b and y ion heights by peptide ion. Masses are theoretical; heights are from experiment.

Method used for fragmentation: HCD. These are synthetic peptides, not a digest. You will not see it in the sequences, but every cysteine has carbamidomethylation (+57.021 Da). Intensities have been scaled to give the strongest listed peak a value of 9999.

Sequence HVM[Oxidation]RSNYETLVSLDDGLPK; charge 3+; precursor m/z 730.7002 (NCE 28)
- 147.113 = 2656 <y1>
- 237.135 = 1693 <b2>
- 244.166 = 9999 <y2>
- 414.271 = 1667 <y4>
- 517.230 = 4262 <b8++>
- 529.298 = 1543 <y5>
- 567.753 = 5698 <b9++>
- 624.296 = 5761 <b10++>
- 644.325 = 1726 <y6>
- 673.830 = 3479 <b11++>
- 717.346 = 3435 <b12++>
- 844.441 = 6059 <y8>
- 917.425 = 2434 <b16++>
- 943.509 = 4824 <y9>
- 973.967 = 1224 <b17++>
- 977.483 = 1225 <y17++>
- 1027.017 = 1066 <y18++>
- 1157.641 = 873 <y11>
- 1247.584 = 979 <b10>

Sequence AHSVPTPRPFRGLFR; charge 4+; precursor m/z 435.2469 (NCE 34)
- 175.119 = 2134 <y1>
- 209.103 = 1393 <b2>
- 350.210 = 161 <y8+++>
- 382.561 = 160 <y9+++>
- 435.271 = 9999 <y3>
- 446.761 = 418 <y7++>
- 448.595 = 2015 <y11+++>
- 481.617 = 523 <y12+++>
- 492.293 = 277 <y4>
- 510.628 = 2607 <y13+++>
- 556.314 = 329 <y14+++>
- 623.862 = 157 <y10++>
- 672.388 = 1703 <y11++>

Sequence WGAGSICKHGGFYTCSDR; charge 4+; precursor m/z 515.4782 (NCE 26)
- 175.119 = 1470 <y1>
- 244.108 = 698 <b2>
- 269.108 = 1359 <y4++>
- 290.146 = 682 <y2>
- 315.145 = 212 <b3>
- 319.632 = 2217 <y5++>
- 377.178 = 5390 <y3>
- 401.163 = 622 <y6++>
- 499.237 = 745 <b9++>
- 508.235 = 601 <b14+++>
- 537.209 = 9999 <y4>
- 556.259 = 212 <b11++>
- 582.256 = 302 <y15+++>
- 600.249 = 974 <y10++>
- 605.935 = 748 <y16+++>
- 624.942 = 3393 <y17+++>
- 629.793 = 1167 <b12++>
- 638.256 = 6074 <y5>
- 711.325 = 1689 <b13++>
- 744.311 = 1714 <y12++>
- 761.848 = 629 <b14++>
- 872.880 = 278 <y15++>

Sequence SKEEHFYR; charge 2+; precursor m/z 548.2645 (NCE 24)
- 175.119 = 1394 <y1>
- 216.134 = 3657 <b2>
- 338.182 = 563 <y2>
- 345.177 = 1467 <b3>
- 440.701 = 2137 <y6++>
- 474.219 = 710 <b4>
- 485.251 = 1892 <y3>
- 504.749 = 1073 <y7++>
- 611.278 = 1611 <b5>
- 622.310 = 3364 <y4>
- 751.352 = 3735 <y5>
- 758.347 = 729 <b6>
- 880.395 = 9999 <y6>
- 921.410 = 731 <b7>

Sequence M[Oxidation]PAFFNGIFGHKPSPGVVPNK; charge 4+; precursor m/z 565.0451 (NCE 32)
- 131.081 = 60 <y2++>
- 147.113 = 1334 <y1>
- 179.608 = 152 <y3++>
- 229.142 = 138 <y4++>
- 245.095 = 1293 <b2>
- 261.156 = 1186 <y2>
- 316.133 = 916 <b3>
- 355.713 = 2459 <y7++>
- 358.208 = 9999 <y3>
- 387.224 = 246 <y11+++>
- 406.231 = 413 <y12+++>
- 447.756 = 303 <y9++>
- 455.254 = 2309 <y13+++>
- 457.277 = 1977 <y4>
- 463.201 = 1716 <b4>
- 492.949 = 157 <y14+++>
- 511.803 = 642 <y10++>
- 511.956 = 207 <y15+++>
- 549.970 = 552 <y16+++>
- 556.345 = 319 <y5>
- 580.333 = 901 <y11++>
- 598.993 = 441 <y17+++>
- 608.844 = 2384 <y12++>
- 610.269 = 1457 <b5>
- 613.367 = 1285 <y6>
- 618.287 = 134 <b11++>
- 648.016 = 250 <y18+++>
- 666.342 = 268 <b19+++>
- 682.378 = 7431 <y13++>
- 704.046 = 659 <y20+++>
- 710.420 = 1471 <y7>
- 724.312 = 252 <b6>
- 738.920 = 447 <y14++>
- 767.430 = 937 <y15++>
- 781.334 = 4516 <b7>
- 797.452 = 419 <y8>
- 824.452 = 720 <y16++>
- 894.504 = 4316 <y9>
- 897.986 = 572 <y17++>
- 900.948 = 195 <b17++>
- 971.520 = 318 <y18++>
- 1022.599 = 623 <y10>

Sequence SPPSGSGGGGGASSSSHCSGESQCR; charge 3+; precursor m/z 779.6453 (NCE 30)
- 185.092 = 3156 <b2>
- 282.145 = 620 <b3>
- 550.240 = 428 <y4>
- 736.304 = 416 <y6>
- 823.336 = 967 <y7>
- 855.831 = 440 <y17++>
- 884.342 = 332 <y18++>
- 912.853 = 1997 <y19++>
- 956.369 = 1018 <y20++>
- 983.367 = 854 <y8>
- 984.880 = 1698 <y21++>
- 1028.396 = 1825 <y22++>
- 1076.922 = 9999 <y23++>
- 1120.426 = 428 <y9>

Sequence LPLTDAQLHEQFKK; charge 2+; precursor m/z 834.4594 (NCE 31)
- 147.113 = 751 <y1>
- 211.144 = 3921 <b2>
- 275.208 = 1501 <y2>
- 324.228 = 869 <b3>
- 422.276 = 782 <y3>
- 425.276 = 615 <b4>
- 540.303 = 1269 <b5>
- 550.335 = 779 <y4>
- 564.812 = 558 <y9++>
- 611.340 = 563 <b6>
- 622.325 = 336 <y10++>
- 623.825 = 876 <b11++>
- 672.849 = 2127 <y11++>
- 679.377 = 1554 <y5>
- 697.359 = 525 <b12++>
- 729.391 = 1229 <y12++>
- 739.398 = 1164 <b7>
- 761.407 = 1267 <b13++>
- 777.917 = 9999 <y13++>
- 816.436 = 3193 <y6>
- 852.483 = 444 <b8>
- 929.520 = 1660 <y7>
- 989.541 = 790 <b9>
- 1057.579 = 1203 <y8>
- 1118.584 = 729 <b10>
- 1128.616 = 1909 <y9>
- 1243.643 = 1963 <y10>
- 1246.643 = 623 <b11>
- 1344.691 = 3205 <y11>
- 1393.711 = 402 <b12>
- 1457.775 = 2009 <y12>
- 1521.806 = 202 <b13>
- 1554.828 = 260 <y13>

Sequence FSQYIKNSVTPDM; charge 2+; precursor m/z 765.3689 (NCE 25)
- 150.058 = 143 <y1>
- 235.108 = 162 <b2>
- 265.085 = 548 <y2>
- 362.138 = 9999 <y3>
- 463.186 = 2132 <y4>
- 484.745 = 62 <b8++>
- 526.230 = 840 <b4>
- 534.280 = 39 <b9++>
- 584.803 = 362 <b10++>
- 633.330 = 147 <b11++>
- 639.314 = 1094 <b5>
- 648.319 = 111 <y11++>
- 649.286 = 57 <y6>
- 690.843 = 140 <b12++>
- 691.835 = 51 <y12++>
- 763.329 = 66 <y7>
- 767.409 = 122 <b6>
- 881.452 = 172 <b7>
- 891.424 = 865 <y8>
- 968.484 = 228 <b8>
- 1004.508 = 584 <y9>
- 1067.552 = 1003 <b9>
- 1167.571 = 546 <y10>
- 1168.600 = 2993 <b10>
- 1380.679 = 80 <b12>

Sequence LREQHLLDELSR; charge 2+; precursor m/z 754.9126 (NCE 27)
- 175.119 = 2824 <y1>
- 270.192 = 981 <b2>
- 375.235 = 1216 <y3>
- 504.278 = 9999 <y4>
- 567.799 = 1257 <b9++>
- 624.341 = 1316 <b10++>
- 845.473 = 1059 <y7>
- 1005.548 = 6742 <b8>
- 1134.590 = 1113 <b9>
- 1239.633 = 1577 <y10>
- 1334.706 = 1160 <b11>

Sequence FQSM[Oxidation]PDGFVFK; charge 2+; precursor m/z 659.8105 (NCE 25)
- 147.113 = 789 <y1>
- 276.134 = 9999 <b2>
- 294.181 = 1870 <y2>
- 363.166 = 1824 <b3>
- 393.250 = 710 <y3>
- 405.213 = 197 <y7++>
- 478.731 = 218 <y8++>
- 510.202 = 1861 <b4>
- 522.247 = 572 <y9++>
- 540.318 = 169 <y4>
- 586.276 = 1053 <y10++>
- 597.340 = 1373 <y5>
- 607.254 = 26 <b5>
- 712.366 = 204 <y6>
- 722.281 = 135 <b6>
- 779.303 = 46 <b7>
- 809.419 = 9042 <y7>
- 926.371 = 167 <b8>
- 956.455 = 1338 <y8>
- 1043.487 = 9345 <y9>
- 1171.545 = 86 <y10>
- 1172.508 = 134 <b10>

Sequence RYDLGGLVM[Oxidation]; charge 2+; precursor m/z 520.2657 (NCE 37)
- 166.053 = 9999 <y1>
- 265.122 = 2168 <y2>
- 320.172 = 586 <b2>
- 435.199 = 3750 <b3>
- 548.283 = 330 <b4>
- 605.304 = 296 <b5>
- 662.326 = 4355 <b6>
- 775.410 = 6235 <b7>
- 874.478 = 2319 <b8>

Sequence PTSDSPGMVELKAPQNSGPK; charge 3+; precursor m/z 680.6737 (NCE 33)
- 147.113 = 732 <y1>
- 199.108 = 2741 <b2>
- 244.166 = 1185 <y2>
- 301.187 = 929 <y3>
- 364.190 = 989 <y7++>
- 388.219 = 734 <y4>
- 399.709 = 248 <y8++>
- 401.167 = 1175 <b4>
- 463.756 = 761 <y9++>
- 488.199 = 1031 <b5>
- 502.262 = 902 <y5>
- 520.298 = 532 <y10++>
- 630.321 = 544 <y6>
- 634.354 = 413 <y12++>
- 642.273 = 905 <b7>
- 657.324 = 237 <b13++>
- 699.874 = 247 <y13++>
- 727.373 = 9999 <y7>
- 728.385 = 3132 <y14++>
- 773.313 = 1246 <b8>
- 776.911 = 4672 <y15++>
- 798.410 = 7626 <y8>
- 820.427 = 2612 <y16++>
- 870.417 = 176 <b17++>
- 872.382 = 678 <b9>
- 877.941 = 776 <y17++>
- 921.457 = 3488 <y18++>
- 926.505 = 3366 <y9>
- 971.981 = 2878 <y19++>
- 1001.424 = 1001 <b10>
- 1039.589 = 1417 <y10>
- 1114.509 = 319 <b11>
- 1168.632 = 1915 <y11>
- 1267.700 = 823 <y12>
- 1398.741 = 178 <y13>
- 1455.762 = 331 <y14>
- 1552.815 = 264 <y15>

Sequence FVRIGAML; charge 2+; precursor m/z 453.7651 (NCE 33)
- 132.102 = 9696 <y1>
- 263.142 = 992 <y2>
- 403.245 = 1472 <b3>
- 573.351 = 1348 <b5>
- 644.388 = 9999 <b6>
- 660.386 = 2473 <y6>
- 759.455 = 1232 <y7>
- 775.428 = 5346 <b7>